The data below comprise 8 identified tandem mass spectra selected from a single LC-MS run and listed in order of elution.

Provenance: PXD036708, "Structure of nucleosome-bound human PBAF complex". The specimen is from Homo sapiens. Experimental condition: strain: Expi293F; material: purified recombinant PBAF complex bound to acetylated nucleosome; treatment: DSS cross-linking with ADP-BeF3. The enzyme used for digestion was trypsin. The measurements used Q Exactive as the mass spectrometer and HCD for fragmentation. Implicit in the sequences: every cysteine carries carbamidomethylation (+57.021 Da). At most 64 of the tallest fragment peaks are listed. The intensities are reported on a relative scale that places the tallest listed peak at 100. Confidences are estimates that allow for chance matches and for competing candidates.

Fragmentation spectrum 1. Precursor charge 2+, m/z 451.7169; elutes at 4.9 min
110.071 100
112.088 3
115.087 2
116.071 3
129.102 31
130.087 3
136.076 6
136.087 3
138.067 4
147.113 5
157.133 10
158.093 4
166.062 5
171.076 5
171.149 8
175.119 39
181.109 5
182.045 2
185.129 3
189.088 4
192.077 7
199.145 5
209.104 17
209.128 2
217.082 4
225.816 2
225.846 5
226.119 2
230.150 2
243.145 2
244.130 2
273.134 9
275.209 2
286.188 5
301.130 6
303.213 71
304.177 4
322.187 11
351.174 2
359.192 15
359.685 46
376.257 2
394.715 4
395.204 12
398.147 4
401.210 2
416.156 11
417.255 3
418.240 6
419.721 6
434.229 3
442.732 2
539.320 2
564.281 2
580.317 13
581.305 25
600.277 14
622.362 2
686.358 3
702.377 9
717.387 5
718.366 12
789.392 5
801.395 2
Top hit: TDM(+15.99)YTKK - probable, 90%
Mass error: -2.5 ppm
Share of listed intensity explained: 11%
Fragment assignments:
110.071 100 ?
112.088 3 ?
115.087 2 ?
116.071 3 ?
129.102 31 y1-H2O
130.087 3 y1-NH3
136.076 6 Y immonium
136.087 3 ?
138.067 4 ?
147.113 5 y1
157.133 10 ?
158.093 4 ?
166.062 5 ?
171.076 5 ?
171.149 8 ?
175.119 39 ?
181.109 5 ?
182.045 2 ?
185.129 3 ?
189.088 4 a2
192.077 7 ?
199.145 5 ?
209.104 17 ?
209.128 2 ?
217.082 4 b2
225.816 2 ?
225.846 5 ?
226.119 2 ?
230.150 2 ?
243.145 2 ?
244.130 2 ?
273.134 9 ?
275.209 2 y2
286.188 5 ?
301.130 6 ?
303.213 71 ?
304.177 4 ?
322.187 11 ?
351.174 2 ?
359.192 15 ?
359.685 46 ?
376.257 2 y3
394.715 4 ?
395.204 12 ?
398.147 4 ?
401.210 2 ?
416.156 11 ?
417.255 3 ?
418.240 6 ?
419.721 6 precursor-CH4SO^2
434.229 3 ?
442.732 2 ?
539.320 2 y4
564.281 2 ?
580.317 13 ?
581.305 25 ?
600.277 14 ?
622.362 2 y5-CH4SO
686.358 3 y5
702.377 9 ?
717.387 5 ?
718.366 12 ?
789.392 5 ?
801.395 2 ?

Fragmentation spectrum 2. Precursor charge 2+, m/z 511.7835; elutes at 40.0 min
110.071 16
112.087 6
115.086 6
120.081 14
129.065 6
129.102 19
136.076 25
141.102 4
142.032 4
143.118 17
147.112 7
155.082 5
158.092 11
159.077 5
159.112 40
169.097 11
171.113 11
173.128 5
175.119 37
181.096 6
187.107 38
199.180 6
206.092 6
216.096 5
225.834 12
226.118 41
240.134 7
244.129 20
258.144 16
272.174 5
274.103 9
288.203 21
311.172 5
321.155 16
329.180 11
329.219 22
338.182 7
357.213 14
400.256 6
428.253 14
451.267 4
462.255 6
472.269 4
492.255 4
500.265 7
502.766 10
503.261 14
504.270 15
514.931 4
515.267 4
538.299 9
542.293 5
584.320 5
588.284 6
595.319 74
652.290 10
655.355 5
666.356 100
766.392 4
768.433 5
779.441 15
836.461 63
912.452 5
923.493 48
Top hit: VSGLAGSIYR - confident, 99%
Mass error: -3.1 ppm
Share of listed intensity explained: 72%
Fragment assignments:
110.071 16 ?
112.087 6 R-NH3 immonium
115.086 6 ?
120.081 14 ?
129.065 6 int. AG
129.102 19 ?
136.076 25 Y immonium
141.102 4 ?
142.032 4 ?
143.118 17 int. GL-CO
147.112 7 ?
155.082 5 ?
158.092 11 y1-NH3
159.077 5 ?
159.112 40 a2
169.097 11 b2-H2O
171.113 11 int. GL
173.128 5 ?
175.119 37 y1
181.096 6 ?
187.107 38 b2
199.180 6 ?
206.092 6 ?
216.096 5 int. AGS
225.834 12 ?
226.118 41 b3-H2O
240.134 7 int. SGL-H2O
244.129 20 b3
258.144 16 int. SGL
272.174 5 ?
274.103 9 ?
288.203 21 ?
311.172 5 ?
321.155 16 y2-NH3
329.180 11 int. SGLA
329.219 22 a4
338.182 7 y2
357.213 14 b4
400.256 6 a5
428.253 14 b5
451.267 4 y3
462.255 6 ?
472.269 4 ?
492.255 4 ?
500.265 7 ?
502.766 10 ?
503.261 14 ?
504.270 15 ?
514.931 4 ?
515.267 4 ?
538.299 9 y4
542.293 5 ?
584.320 5 ?
588.284 6 ?
595.319 74 y5
652.290 10 ?
655.355 5 ?
666.356 100 y6
766.392 4 ?
768.433 5 ?
779.441 15 y7
836.461 63 y8
912.452 5 ?
923.493 48 y9

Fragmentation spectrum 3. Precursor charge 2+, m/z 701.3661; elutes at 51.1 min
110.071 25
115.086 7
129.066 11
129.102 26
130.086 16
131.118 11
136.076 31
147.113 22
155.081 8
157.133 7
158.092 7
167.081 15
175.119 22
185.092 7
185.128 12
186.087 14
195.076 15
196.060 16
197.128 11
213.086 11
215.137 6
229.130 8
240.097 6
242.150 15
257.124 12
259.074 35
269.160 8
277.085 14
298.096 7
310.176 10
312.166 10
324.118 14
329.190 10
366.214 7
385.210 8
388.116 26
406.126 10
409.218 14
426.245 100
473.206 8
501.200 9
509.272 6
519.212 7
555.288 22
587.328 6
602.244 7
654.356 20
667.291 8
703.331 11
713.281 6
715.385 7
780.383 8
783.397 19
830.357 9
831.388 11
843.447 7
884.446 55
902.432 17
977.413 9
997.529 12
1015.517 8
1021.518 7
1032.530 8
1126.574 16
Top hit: AGGALCHILGAAYK - confident, 99%
Mass error: -4.1 ppm
Share of listed intensity explained: 25%
Fragment assignments:
110.071 25 H immonium
115.086 7 ?
129.066 11 b2
129.102 26 y1-H2O
130.086 16 y1-NH3
131.118 11 ?
136.076 31 Y immonium
147.113 22 y1
155.081 8 ?
157.133 7 ?
158.092 7 a3
167.081 15 ?
175.119 22 ?
185.092 7 ?
185.128 12 ?
186.087 14 b3
195.076 15 ?
196.060 16 ?
197.128 11 ?
213.086 11 ?
215.137 6 ?
229.130 8 a4
240.097 6 ?
242.150 15 int. GAL
257.124 12 b4
259.074 35 ?
269.160 8 ?
277.085 14 ?
298.096 7 ?
310.176 10 y2
312.166 10 ?
324.118 14 ?
329.190 10 ?
366.214 7 ?
385.210 8 ?
388.116 26 ?
406.126 10 ?
409.218 14 ?
426.245 100 ?
473.206 8 ?
501.200 9 ?
509.272 6 y5
519.212 7 ?
555.288 22 ?
587.328 6 ?
602.244 7 ?
654.356 20 ?
667.291 8 ?
703.331 11 ?
713.281 6 ?
715.385 7 ?
780.383 8 b8
783.397 19 ?
830.357 9 ?
831.388 11 ?
843.447 7 ?
884.446 55 ?
902.432 17 ?
977.413 9 ?
997.529 12 ?
1015.517 8 ?
1021.518 7 b11
1032.530 8 y9
1126.574 16 ?
Probably mixed in: EM(+15.99)EITEVEPPGR, 2+, precursor 701.83. Ions: 175.119 (y1) | 277.085 (b2) | 406.126 (b3) | 426.245 (y4) | 519.212 (b4) | 555.288 (y5) | 654.356 (y6) | 783.397 (y7) | 884.446 (y8) | 977.413 (b8) | 997.529 (y9) | 1126.574 (y10)

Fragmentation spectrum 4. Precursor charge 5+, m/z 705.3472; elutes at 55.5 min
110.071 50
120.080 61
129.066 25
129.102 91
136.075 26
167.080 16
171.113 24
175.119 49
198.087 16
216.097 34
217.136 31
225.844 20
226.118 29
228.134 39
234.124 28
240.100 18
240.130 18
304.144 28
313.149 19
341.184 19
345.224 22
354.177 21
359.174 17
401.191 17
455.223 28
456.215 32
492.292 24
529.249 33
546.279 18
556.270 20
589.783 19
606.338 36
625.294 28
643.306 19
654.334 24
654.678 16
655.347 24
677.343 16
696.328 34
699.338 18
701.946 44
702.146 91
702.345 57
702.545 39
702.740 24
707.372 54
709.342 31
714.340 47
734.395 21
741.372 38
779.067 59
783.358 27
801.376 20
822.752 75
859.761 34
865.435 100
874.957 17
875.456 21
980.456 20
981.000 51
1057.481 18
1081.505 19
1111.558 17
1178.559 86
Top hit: TPQQTSASQQMLNFPDKGKEKPTDMQNFGLR - probable, 95%
Mass error: -1.0 ppm
Share of listed intensity explained: 69%
Fragment assignments:
110.071 50 ?
120.080 61 F immonium
129.066 25 ?
129.102 91 ?
136.075 26 ?
167.080 16 ?
171.113 24 a2
175.119 49 y1
198.087 16 int. SQ-H2O
216.097 34 int. SQ
217.136 31 ?
225.844 20 ?
226.118 29 int. PQ
228.134 39 int. LN
234.124 28 ?
240.100 18 ?
240.130 18 ?
304.144 28 ?
313.149 19 ?
341.184 19 int. PDK
345.224 22 y3
354.177 21 int. PQQ
359.174 17 int. MLN
401.191 17 ?
455.223 28 b4
456.215 32 ?
492.292 24 y4
529.249 33 ?
546.279 18 ?
556.270 20 b5
589.783 19 y10^2
606.338 36 y5
625.294 28 b6-H2O
643.306 19 b6
654.334 24 y17^3
654.678 16 ?
655.347 24 ?
677.343 16 ?
696.328 34 b7-H2O
699.338 18 ?
701.946 44 precursor-NH3^5
702.146 91 precursor-NH3^5 iso1
702.345 57 precursor-NH3^5 iso2
702.545 39 precursor-NH3^5 iso3
702.740 24 ?
707.372 54 ?
709.342 31 y12-H2O^2
714.340 47 b7
734.395 21 y6
741.372 38 y19^3
779.067 59 y20^3
783.358 27 b8-H2O
801.376 20 b8
822.752 75 y21^3
859.761 34 ?
865.435 100 y7
874.957 17 y15^2
875.456 21 y15^2 iso1
980.456 20 y8
981.000 51 y17^2
1057.481 18 b10
1081.505 19 y9
1111.558 17 y19^2
1178.559 86 y10

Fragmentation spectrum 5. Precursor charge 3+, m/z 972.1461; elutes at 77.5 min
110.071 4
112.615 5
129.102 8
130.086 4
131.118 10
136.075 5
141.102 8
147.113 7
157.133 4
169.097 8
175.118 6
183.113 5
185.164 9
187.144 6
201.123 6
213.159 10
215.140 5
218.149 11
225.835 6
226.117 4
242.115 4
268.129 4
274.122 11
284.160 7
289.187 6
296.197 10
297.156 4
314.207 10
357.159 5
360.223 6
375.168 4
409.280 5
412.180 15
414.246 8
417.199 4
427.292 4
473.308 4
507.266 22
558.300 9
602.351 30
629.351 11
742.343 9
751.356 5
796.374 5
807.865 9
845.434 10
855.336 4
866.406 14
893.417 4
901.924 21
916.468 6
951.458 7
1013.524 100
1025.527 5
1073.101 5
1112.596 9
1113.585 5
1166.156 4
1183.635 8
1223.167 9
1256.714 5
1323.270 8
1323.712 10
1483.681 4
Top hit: IVTISDPNNAGCSATMVAVPAGADPSTVAK - probable, 90%
Mass error: -1.6 ppm
Share of listed intensity explained: 60%
Fragment assignments:
110.071 4 ?
112.615 5 ?
129.102 8 y1-H2O
130.086 4 y1-NH3
131.118 10 ?
136.075 5 ?
141.102 8 int. PA-CO
147.113 7 y1
157.133 4 ?
169.097 8 int. PA
175.118 6 ?
183.113 5 ?
185.164 9 a2
187.144 6 int. TI-CO
201.123 6 y2-NH3
213.159 10 b2
215.140 5 int. TI
218.149 11 y2
225.835 6 ?
226.117 4 int. PAG
242.115 4 ?
268.129 4 ?
274.122 11 ?
284.160 7 ?
289.187 6 ?
296.197 10 b3-H2O
297.156 4 int. PAGA
314.207 10 b3
357.159 5 ?
360.223 6 ?
375.168 4 ?
409.280 5 b4-H2O
412.180 15 int. PAGAD
414.246 8 ?
417.199 4 int. TISD
427.292 4 b4
473.308 4 ?
507.266 22 y11^2
558.300 9 ?
602.351 30 y6
629.351 11 b6
742.343 9 ?
751.356 5 ?
796.374 5 ?
807.865 9 ?
845.434 10 y9
855.336 4 ?
866.406 14 ?
893.417 4 ?
901.924 21 ?
916.468 6 y10
951.458 7 ?
1013.524 100 y11
1025.527 5 b10
1073.101 5 ?
1112.596 9 y12
1113.585 5 ?
1166.156 4 ?
1183.635 8 y13
1223.167 9 ?
1256.714 5 ?
1323.270 8 ?
1323.712 10 ?
1483.681 4 b15-H2O

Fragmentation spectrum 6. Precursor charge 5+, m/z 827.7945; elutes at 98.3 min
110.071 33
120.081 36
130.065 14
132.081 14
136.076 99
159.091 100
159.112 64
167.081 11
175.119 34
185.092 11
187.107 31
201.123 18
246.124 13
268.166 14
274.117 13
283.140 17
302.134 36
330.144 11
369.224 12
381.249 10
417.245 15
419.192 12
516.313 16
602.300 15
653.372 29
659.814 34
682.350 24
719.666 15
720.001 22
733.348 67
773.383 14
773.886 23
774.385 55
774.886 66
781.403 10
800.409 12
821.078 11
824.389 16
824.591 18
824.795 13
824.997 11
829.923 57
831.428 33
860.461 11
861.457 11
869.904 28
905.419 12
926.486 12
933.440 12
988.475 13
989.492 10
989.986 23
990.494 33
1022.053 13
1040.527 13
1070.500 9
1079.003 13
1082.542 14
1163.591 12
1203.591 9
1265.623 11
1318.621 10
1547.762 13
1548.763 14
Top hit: SVDLGEDNVTEQTNHIIIPSYASWFDYNCIHVIER - probable, 90%
Mass error: -1.6 ppm
Share of listed intensity explained: 64%
Fragment assignments:
110.071 33 H immonium
120.081 36 F immonium
130.065 14 ?
132.081 14 ?
136.076 99 Y immonium
159.091 100 W immonium
159.112 64 a2
167.081 11 int. PS-H2O
175.119 34 y1
185.092 11 int. PS
187.107 31 b2
201.123 18 int. VT
246.124 13 int. SW-CO
268.166 14 ?
274.117 13 int. SW
283.140 17 ?
302.134 36 b3
330.144 11 ?
369.224 12 ?
381.249 10 ?
417.245 15 y3
419.192 12 int. PSYA
516.313 16 y4
602.300 15 y9^2
653.372 29 y5
659.814 34 y10^2
682.350 24 ?
719.666 15 y17^3
720.001 22 y17^3 iso1
733.348 67 y11^2
773.383 14 ?
773.886 23 ?
774.385 55 ?
774.886 66 ?
781.403 10 ?
800.409 12 ?
821.078 11 ?
824.389 16 precursor-NH3^5
824.591 18 precursor-NH3^5 iso1
824.795 13 precursor-NH3^5 iso2
824.997 11 precursor-NH3^5 iso3
829.923 57 ?
831.428 33 ?
860.461 11 ?
861.457 11 ?
869.904 28 y13^2
905.419 12 y14^2
926.486 12 y7
933.440 12 b17^2
988.475 13 ?
989.492 10 ?
989.986 23 b18^2
990.494 33 b18^2 iso1
1022.053 13 ?
1040.527 13 y8
1070.500 9 ?
1079.003 13 y17^2
1082.542 14 ?
1163.591 12 ?
1203.591 9 y9
1265.623 11 ?
1318.621 10 y10
1547.762 13 ?
1548.763 14 ?

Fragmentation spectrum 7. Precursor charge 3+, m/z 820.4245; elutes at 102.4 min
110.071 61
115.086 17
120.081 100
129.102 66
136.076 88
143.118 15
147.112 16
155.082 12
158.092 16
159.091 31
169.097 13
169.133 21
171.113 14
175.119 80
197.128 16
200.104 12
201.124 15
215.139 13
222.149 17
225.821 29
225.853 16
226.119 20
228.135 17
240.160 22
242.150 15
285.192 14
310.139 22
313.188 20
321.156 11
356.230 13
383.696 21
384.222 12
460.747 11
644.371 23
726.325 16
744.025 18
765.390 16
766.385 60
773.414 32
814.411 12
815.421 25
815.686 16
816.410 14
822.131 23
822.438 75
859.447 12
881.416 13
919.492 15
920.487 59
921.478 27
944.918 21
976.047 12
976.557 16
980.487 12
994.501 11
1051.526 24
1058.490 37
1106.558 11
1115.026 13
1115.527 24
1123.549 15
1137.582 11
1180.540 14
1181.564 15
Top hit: WSIDQLAVINPVEIDPEDIHR - probable, 90%
Mass error: +1.0 ppm
Share of listed intensity explained: 23%
Fragment assignments:
110.071 61 H immonium
115.086 17 ?
120.081 100 ?
129.102 66 ?
136.076 88 ?
143.118 15 ?
147.112 16 ?
155.082 12 ?
158.092 16 y1-NH3
159.091 31 W immonium
169.097 13 ?
169.133 21 ?
171.113 14 ?
175.119 80 y1
197.128 16 ?
200.104 12 ?
201.124 15 ?
215.139 13 ?
222.149 17 ?
225.821 29 ?
225.853 16 ?
226.119 20 ?
228.135 17 ?
240.160 22 ?
242.150 15 ?
285.192 14 ?
310.139 22 ?
313.188 20 int. QLA
321.156 11 ?
356.230 13 ?
383.696 21 y6^2
384.222 12 ?
460.747 11 ?
644.371 23 ?
726.325 16 ?
744.025 18 ?
765.390 16 y13-NH3^2
766.385 60 y6
773.414 32 ?
814.411 12 b7
815.421 25 ?
815.686 16 ?
816.410 14 ?
822.131 23 ?
822.438 75 ?
859.447 12 ?
881.416 13 y7
919.492 15 ?
920.487 59 ?
921.478 27 ?
944.918 21 ?
976.047 12 ?
976.557 16 ?
980.487 12 ?
994.501 11 y8
1051.526 24 ?
1058.490 37 ?
1106.558 11 ?
1115.026 13 ?
1115.527 24 ?
1123.549 15 y9
1137.582 11 ?
1180.540 14 ?
1181.564 15 ?

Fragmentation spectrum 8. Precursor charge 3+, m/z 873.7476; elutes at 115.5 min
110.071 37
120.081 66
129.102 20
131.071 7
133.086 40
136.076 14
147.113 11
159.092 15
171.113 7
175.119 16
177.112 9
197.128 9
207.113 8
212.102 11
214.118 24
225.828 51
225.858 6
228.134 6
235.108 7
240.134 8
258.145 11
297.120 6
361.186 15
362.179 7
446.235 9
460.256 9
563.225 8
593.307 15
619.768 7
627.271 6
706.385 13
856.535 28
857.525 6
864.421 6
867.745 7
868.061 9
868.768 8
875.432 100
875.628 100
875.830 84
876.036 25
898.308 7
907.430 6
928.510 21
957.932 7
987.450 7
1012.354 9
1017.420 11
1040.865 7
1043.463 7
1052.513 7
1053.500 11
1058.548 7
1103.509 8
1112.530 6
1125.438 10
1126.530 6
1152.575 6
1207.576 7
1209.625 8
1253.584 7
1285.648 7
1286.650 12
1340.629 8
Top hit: M(+15.99)EEYDDVNLLTADFQLLFNNAK - probable, 90%
Mass error: -0.0 ppm
Share of listed intensity explained: 19%
Fragment assignments:
110.071 37 ?
120.081 66 F immonium
129.102 20 y1-H2O
131.071 7 ?
133.086 40 ?
136.076 14 Y immonium
147.113 11 y1
159.092 15 ?
171.113 7 ?
175.119 16 ?
177.112 9 ?
197.128 9 ?
207.113 8 ?
212.102 11 ?
214.118 24 ?
225.828 51 ?
225.858 6 ?
228.134 6 ?
235.108 7 ?
240.134 8 ?
258.145 11 ?
297.120 6 ?
361.186 15 ?
362.179 7 ?
446.235 9 y4
460.256 9 ?
563.225 8 ?
593.307 15 y5
619.768 7 ?
627.271 6 ?
706.385 13 y6
856.535 28 ?
857.525 6 ?
864.421 6 ?
867.745 7 precursor-H2O^3
868.061 9 precursor-NH3^3
868.768 8 ?
875.432 100 ?
875.628 100 ?
875.830 84 ?
876.036 25 ?
898.308 7 b7
907.430 6 ?
928.510 21 ?
957.932 7 ?
987.450 7 ?
1012.354 9 b8
1017.420 11 ?
1040.865 7 ?
1043.463 7 ?
1052.513 7 ?
1053.500 11 ?
1058.548 7 ?
1103.509 8 ?
1112.530 6 ?
1125.438 10 b9
1126.530 6 ?
1152.575 6 ?
1207.576 7 ?
1209.625 8 y10
1253.584 7 ?
1285.648 7 ?
1286.650 12 ?
1340.629 8 ?